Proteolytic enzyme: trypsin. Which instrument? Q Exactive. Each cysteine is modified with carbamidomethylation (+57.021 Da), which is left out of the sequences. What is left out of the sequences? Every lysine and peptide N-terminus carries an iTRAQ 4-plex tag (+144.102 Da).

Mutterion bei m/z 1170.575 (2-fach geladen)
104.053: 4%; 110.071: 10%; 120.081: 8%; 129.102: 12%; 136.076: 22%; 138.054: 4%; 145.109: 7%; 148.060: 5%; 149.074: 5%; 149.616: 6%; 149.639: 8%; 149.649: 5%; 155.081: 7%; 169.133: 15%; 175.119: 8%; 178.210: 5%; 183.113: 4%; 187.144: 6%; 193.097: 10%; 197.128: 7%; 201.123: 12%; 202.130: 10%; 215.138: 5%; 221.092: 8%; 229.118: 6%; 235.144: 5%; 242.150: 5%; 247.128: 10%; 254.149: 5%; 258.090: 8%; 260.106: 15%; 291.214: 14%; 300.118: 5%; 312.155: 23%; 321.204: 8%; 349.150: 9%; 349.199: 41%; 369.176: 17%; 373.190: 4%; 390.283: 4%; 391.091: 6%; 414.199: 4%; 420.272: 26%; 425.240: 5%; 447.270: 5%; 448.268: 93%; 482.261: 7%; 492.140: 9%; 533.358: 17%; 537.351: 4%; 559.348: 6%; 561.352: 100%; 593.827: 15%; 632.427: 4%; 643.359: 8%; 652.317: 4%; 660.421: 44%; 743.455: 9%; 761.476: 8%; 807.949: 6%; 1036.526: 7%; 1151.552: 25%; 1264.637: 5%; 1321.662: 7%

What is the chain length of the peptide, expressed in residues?
Its length is 20 residues.

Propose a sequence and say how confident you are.
1. GFVLVTCDDLGPVDLQGYVE (confidence 99%)

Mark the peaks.
120.081 imm. F
136.076 imm. Y
145.109 intact tag
148.060 y1
155.081 int(GP)
169.133 int(PV-CO)
183.113 int(VT-H2O)
193.097 int(GY-CO)
197.128 int(PV)
201.123 int(VT)
202.130 b1
221.092 int(GY)
229.118 y2-H2O
242.150 int(LQ)
247.128 y2
254.149 int(GPV)
312.155 int(PVD)
321.204 a2
349.150 int(QGY)
349.199 b2
369.176 int(GPVD)
391.091 int(CDD)
414.199 int(DLQG)
420.272 a3
425.240 int(PVDL)
448.268 b3
492.140 int(TCDD)
533.358 a4
561.352 b4
632.427 a5
660.421 b5
743.455 b6-H2O
1036.526 b8
1151.552 b9
1264.637 b10
1321.662 b11

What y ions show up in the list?
y1 and y2.

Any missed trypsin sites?
There are none.